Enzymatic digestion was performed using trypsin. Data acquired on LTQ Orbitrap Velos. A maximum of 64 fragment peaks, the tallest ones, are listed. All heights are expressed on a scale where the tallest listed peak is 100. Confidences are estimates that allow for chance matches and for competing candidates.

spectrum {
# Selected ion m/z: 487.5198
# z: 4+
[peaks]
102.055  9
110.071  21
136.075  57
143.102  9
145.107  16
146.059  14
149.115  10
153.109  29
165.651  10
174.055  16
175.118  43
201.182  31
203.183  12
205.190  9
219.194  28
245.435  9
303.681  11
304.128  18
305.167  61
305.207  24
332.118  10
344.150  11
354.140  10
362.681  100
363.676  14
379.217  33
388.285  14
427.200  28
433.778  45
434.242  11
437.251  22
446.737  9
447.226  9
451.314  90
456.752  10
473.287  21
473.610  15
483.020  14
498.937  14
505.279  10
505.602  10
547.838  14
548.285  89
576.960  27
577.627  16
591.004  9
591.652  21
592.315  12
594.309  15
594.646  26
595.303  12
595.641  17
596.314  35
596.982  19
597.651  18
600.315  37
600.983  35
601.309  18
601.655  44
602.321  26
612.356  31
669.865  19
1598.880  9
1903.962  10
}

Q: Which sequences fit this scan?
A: [iTRAQ8plex]-EK[iTRAQ8plex]VEEDRFMR
Estimated confidence: confident, 99%

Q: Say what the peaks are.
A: y_1 (175.118) | y_4²⁺ (305.167) | y_5²⁺ (362.681) | y_6²⁺ (427.200) | y_9³⁺ (505.279) | b_2²⁺ (433.778) | b_4²⁺ (547.838) | b_5²⁺ (612.356) | b_6²⁺ (669.865) | b_9³⁺ (591.652) | precursor-H2O⁴⁺ (483.020) | imm. E (102.055)

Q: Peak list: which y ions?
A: y1, y4, y5, y6 and y9.

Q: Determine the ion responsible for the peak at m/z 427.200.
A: Ion: y_6²⁺. m/z: 427.200. Corresponds to the last 6 residues (EDRFMR), charge 2+.

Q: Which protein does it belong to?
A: Uncharacterized protein (PTTT1_LOCUS47404, A0A8J9SHU7), residues 1 to 10.